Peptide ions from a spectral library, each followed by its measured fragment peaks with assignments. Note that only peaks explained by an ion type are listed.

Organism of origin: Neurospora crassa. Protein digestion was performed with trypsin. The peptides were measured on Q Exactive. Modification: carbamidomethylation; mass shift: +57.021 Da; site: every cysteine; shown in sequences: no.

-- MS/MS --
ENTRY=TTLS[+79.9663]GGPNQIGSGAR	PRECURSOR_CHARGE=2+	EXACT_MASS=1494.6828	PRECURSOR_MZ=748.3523
peak_mz, intensity, label
101.072, 5, immonium Q
112.087, 5, immonium R-NH3
158.092, 8, y1-NH3
175.107, 20, a2
175.119, 28, y1
185.092, 29, b2-H2O
203.103, 29, b2
212.103, 15, int PN
246.157, 5, y2
298.176, 10, b3-H2O
303.177, 12, y3
340.163, 10, int PNQ
390.209, 14, y4
441.725, 9, y9-NH3 2+
447.232, 100, y5
450.241, 15, y9 2+
499.249, 9, b6-H3PO4
560.316, 45, y6
598.315, 5, y13-H3PO4 2+
671.344, 8, y7-NH3
688.373, 21, y7
802.418, 12, y8
899.469, 48, y9
956.493, 22, y10
1013.510, 20, y11
1082.533, 31, y12-H3PO4
1195.623, 17, y13-H3PO4
How sure: near certain, 99%